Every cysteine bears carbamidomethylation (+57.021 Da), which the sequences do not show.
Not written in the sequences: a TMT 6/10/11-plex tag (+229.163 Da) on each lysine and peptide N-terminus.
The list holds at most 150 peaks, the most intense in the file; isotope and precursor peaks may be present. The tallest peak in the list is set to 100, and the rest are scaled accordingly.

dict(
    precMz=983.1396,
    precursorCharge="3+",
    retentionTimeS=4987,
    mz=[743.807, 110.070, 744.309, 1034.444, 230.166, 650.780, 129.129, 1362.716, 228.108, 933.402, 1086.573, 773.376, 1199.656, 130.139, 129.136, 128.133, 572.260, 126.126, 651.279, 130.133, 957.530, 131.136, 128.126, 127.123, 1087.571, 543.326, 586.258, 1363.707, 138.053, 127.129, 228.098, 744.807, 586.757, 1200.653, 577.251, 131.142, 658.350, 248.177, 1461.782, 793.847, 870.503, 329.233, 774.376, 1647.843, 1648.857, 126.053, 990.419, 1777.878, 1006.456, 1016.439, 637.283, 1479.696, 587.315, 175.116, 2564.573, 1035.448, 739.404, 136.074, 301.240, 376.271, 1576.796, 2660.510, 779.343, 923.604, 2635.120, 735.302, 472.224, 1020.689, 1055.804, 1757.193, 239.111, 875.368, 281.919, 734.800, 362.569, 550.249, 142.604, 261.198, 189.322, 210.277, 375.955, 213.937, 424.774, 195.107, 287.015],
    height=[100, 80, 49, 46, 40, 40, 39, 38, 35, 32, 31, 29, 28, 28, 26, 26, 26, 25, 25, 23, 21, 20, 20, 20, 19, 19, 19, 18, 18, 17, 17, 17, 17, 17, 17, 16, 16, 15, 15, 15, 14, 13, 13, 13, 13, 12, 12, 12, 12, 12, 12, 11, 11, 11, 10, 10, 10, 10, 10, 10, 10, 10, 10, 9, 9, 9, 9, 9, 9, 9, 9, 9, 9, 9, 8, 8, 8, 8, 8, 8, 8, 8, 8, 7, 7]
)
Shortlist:
1. VVN[+0.9840]DDCTHEADVYIESGIIQQVGR 0.98
Modifications: deamidation on N3; Formula: C122[13C]4H200N33[15N]O45S; Theoretical neutral mass: 2946.4232 Da; Error: -8.9 ppm; Matched intensity: 75%; Bonds covered: 17 of 23; Protein: Dihydropyrimidinase-related protein 5 (Dpysl5, Q9EQF6); Position in protein: 17-40
Annotated peaks:
175.116  y1
587.315  y5
870.503  y8
957.530  y9
1086.573  y10
1199.656  y11
1362.716  y12
1461.782  y13
1576.796  y14
1647.843  y15
329.233  b1
543.326  b3
658.350  b4
773.376  b5
933.402  b6
1034.444  b7
586.258  b8++
650.780  b9++
743.807  b11++
1016.439  b7-H2O
577.251  b8-H2O++
734.800  b11-H2O++
735.302  b11-NH3++
301.240  a1
1006.456  a7
239.111  internal-TH
110.070  immonium H
136.074  immonium Y
230.166  whole tag
126.126  tag reporter
127.123  tag reporter
127.129  tag reporter
128.126  tag reporter
128.133  tag reporter
129.129  tag reporter
129.136  tag reporter
130.133  tag reporter
130.139  tag reporter
131.136  tag reporter
131.142  tag reporter
586.757  b8++ iso1
651.279  b9++ iso1
744.309  b11++ iso1
744.807  b11++ iso2
774.376  b5 iso1
1035.448  b7 iso1
1087.571  y10 iso1
1200.653  y11 iso1
1363.707  y12 iso1
1648.857  y15 iso1

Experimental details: The sample analysed here came from Mus musculus. Sample details: run type: fraction series; material: striatum; mixed conditions: vehicle + L-dopa and sitagliptin + L-dopa; fraction: fraction 03. Digestion: trypsin. Instrument: Orbitrap Exploris 240, HCD.